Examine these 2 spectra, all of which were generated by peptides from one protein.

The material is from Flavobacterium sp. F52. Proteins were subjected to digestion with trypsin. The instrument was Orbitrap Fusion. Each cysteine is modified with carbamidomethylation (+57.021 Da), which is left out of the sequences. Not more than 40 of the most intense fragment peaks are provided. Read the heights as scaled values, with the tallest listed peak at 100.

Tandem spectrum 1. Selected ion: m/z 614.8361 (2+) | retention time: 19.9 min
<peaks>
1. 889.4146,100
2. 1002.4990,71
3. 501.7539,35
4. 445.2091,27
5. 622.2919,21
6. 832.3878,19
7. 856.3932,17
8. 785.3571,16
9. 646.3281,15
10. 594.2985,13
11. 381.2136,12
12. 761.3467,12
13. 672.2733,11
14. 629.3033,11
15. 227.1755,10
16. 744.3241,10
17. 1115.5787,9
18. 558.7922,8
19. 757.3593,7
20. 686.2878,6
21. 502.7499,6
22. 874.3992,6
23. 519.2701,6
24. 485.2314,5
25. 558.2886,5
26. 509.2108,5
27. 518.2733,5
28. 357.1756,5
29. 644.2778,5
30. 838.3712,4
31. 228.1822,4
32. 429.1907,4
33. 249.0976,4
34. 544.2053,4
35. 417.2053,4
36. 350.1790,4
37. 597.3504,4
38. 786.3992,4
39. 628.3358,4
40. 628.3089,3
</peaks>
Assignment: VLLAADQHYAK - 0.95
Fragment assignments:
381.2136: y3
518.2733: y4
629.3033: y5-NH3
646.3281: y5
744.3241: y6-NH3
761.3467: y6
832.3878: y7

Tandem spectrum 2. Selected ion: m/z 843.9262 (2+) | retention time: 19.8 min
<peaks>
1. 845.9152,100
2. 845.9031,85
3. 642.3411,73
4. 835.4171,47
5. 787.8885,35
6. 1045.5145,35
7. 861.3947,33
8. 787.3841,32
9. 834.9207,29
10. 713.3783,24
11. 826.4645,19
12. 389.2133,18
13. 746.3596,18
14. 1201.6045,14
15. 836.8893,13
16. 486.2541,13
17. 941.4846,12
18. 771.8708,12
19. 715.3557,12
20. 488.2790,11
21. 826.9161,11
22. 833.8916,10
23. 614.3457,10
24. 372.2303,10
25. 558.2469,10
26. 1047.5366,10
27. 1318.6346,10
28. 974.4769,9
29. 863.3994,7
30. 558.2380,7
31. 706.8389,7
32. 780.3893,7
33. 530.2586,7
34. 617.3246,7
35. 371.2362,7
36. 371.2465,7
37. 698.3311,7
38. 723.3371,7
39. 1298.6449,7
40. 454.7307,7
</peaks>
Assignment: IKEDGVAIDEEVNQK - 0.99
Fragment assignments:
389.2133: y3
486.2541: b4
488.2790: y4
614.3457: a6
617.3246: y5
642.3411: b6
698.3311: b13-NH3^2
706.8389: b13^2
713.3783: b7
723.3371: y13^2
746.3596: y6
787.3841: y14^2
787.8885: y14^2 13C
826.4645: b8
834.9207: precursor-H2O^2
835.4171: precursor-NH3^2
861.3947: y7
941.4846: b9
974.4769: y8
1045.5145: y9
1201.6045: y11
1298.6449: b12

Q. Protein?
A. Multifunctional fusion protein (secD, A0ABY0LKE6, Flavobacterium anhuiense).

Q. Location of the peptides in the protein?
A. VLLAADQHYAK (331-341), IKEDGVAIDEEVNQK (760-774).

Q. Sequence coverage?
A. In residues: 26 of 996, or 3%.